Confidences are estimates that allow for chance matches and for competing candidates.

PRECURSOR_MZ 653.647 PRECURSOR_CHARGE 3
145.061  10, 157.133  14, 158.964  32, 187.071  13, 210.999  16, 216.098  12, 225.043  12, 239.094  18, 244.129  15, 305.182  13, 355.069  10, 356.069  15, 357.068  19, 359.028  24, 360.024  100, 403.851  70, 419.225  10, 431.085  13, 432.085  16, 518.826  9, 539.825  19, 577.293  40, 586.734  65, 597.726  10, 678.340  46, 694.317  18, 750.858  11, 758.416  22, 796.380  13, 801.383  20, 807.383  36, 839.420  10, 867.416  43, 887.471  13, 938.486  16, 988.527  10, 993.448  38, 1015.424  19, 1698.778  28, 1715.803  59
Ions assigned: none
Best hit: unassigned
Neutral mass: 1957.919 Da

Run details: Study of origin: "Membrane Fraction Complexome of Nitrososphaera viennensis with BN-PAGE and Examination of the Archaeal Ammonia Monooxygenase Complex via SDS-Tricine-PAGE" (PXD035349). Taxon: Nitrososphaera viennensis EN76. The digestion used trypsin. Acquisition instrument: Q Exactive HF. Peaks come from MaxQuant's processed lists, in which most multiply charged fragments are given as 1+.